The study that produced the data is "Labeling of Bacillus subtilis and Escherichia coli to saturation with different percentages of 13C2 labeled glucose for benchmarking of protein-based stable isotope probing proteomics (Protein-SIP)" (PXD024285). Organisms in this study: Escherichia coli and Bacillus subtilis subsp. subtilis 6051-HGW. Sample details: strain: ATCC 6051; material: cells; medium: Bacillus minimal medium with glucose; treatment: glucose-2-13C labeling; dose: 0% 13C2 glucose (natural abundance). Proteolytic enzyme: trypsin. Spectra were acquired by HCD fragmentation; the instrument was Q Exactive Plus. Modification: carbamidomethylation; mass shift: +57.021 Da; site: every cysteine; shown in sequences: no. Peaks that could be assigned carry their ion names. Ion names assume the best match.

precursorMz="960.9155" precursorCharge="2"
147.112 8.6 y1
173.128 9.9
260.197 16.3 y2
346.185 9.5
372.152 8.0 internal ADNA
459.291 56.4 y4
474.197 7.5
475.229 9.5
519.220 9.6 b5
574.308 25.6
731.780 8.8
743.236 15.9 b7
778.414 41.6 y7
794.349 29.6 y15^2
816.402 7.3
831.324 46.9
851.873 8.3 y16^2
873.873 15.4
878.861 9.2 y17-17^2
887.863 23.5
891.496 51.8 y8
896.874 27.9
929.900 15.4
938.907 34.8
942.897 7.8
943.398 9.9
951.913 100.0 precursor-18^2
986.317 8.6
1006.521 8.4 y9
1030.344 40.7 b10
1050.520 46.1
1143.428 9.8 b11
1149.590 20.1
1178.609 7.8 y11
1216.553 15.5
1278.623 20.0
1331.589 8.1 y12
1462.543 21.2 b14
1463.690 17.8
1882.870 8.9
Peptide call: FADNAADTADIGFDAQLK with a calcium ion in place of two protons (+37.947 Da) (unlocalised)
Confidence: high, 90%
Other possibilities: none found
Source protein: Flagellin (hag, P02968)
Protein positions: 202-219
Taxon: Bacillus subtilis
Measured neutral mass: 1919.816 Da